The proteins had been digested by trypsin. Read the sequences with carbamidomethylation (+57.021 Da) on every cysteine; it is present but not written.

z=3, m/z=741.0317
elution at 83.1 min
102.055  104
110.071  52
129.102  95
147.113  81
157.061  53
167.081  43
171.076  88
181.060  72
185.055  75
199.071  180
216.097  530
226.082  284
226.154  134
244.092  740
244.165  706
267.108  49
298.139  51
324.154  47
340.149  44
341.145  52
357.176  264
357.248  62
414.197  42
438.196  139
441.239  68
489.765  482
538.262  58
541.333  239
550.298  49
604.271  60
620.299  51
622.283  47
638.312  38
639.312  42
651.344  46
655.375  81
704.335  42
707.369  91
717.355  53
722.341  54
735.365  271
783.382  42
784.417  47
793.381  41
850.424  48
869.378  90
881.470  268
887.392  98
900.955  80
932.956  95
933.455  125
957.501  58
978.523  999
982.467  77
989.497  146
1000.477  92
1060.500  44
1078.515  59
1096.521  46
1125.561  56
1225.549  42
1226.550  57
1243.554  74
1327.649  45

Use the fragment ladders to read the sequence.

Precursor at m/z 741.0317 and 3+, hence neutral mass 2220.073 Da.

y ladder from the C-terminus, baseline water + proton = 19.018:
y1 147.113: +128.095 = K
y2 244.165: +97.052 = P
y3 357.248: +113.083 = L/I
y5 541.333: +184.085 = a gap (could be P + S, in either order)
y6 655.375: +114.042 = N
y7 784.417: +129.042 = E
y8 881.470: +97.053 = P
y9 978.523: +97.053 = P
y10 1125.561: +147.038 = M(+15.99)
y12 1327.649: +202.088 = a gap (could be A + M, or T + T, in either order)
Last y ion to whole peptide (MH+): 893.43 = an unread stretch

b series read N-terminus first; origin at a proton (1.007):
b2 244.092: +243.085 = a gap (could be D + Q, or E + N, or G + W, in either order)
b3 357.176: +113.084 = L/I
b4 414.197: +57.021 = G
b 793.381: +379.184 = an unread stretch
b 1096.521: +303.140 = a gap (could be M(+15.99) + R, in either order)
b 1243.554: +147.033 = M(+15.99)

From b 793.381, y 1327.649 and the neutral mass: 101.06 = T

These steps get as far as <243.085>LG<379.184>T<202.088>M(+15.99)PPEN<184.085>LPK, leaving the gaps open. Leu and Ile weigh the same, so both are written L.

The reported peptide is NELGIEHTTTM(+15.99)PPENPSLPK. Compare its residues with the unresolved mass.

NE weighs 243.086, for the gap of 243.085.
IEH weighs 379.186, for the gap of 379.184.
TT weighs 202.095, for the gap of 202.088.
PS weighs 184.085, for the gap of 184.085.
Peptide mass: 2220.073 Da (calculated).

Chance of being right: 99%
Peak identities:
* 978.523 = y9
* 244.092 = b2
* 244.165 = y2
* 216.097 = a2
* 489.765 = y9^2
* 226.082 = b2-H2O
* 881.470 = y8
* 357.176 = b3
* 541.333 = y5
* 989.497 = y18^2
* 438.196 = int. PPEN
* 226.154 = y2-H2O
* 933.455 = y17^2+i
* 102.055 = immonium E
* 129.102 = y1-H2O
* 932.956 = y17^2
* 655.375 = y6
* 147.113 = y1
* 900.955 = y17-CH4SO^2
* 1243.554 = b11
* 441.239 = y8^2
* 357.248 = y3
* 1078.515 = b10-H2O
* 957.501 = y18-CH4SO^2
* 1226.550 = b11-H2O+i
* 1125.561 = y10
* 341.145 = int. PEN
* 110.071 = immonium H
* 267.108 = int. EH
* 622.283 = b11^2
* 784.417 = y7
* 324.154 = int. PPE
* 1096.521 = b10
* 1327.649 = y12
* 340.149 = b3-NH3
* 414.197 = b4
* 783.382 = y14^2
* 1225.549 = b11-H2O
* 793.381 = b7
* 638.312 = b6-H2O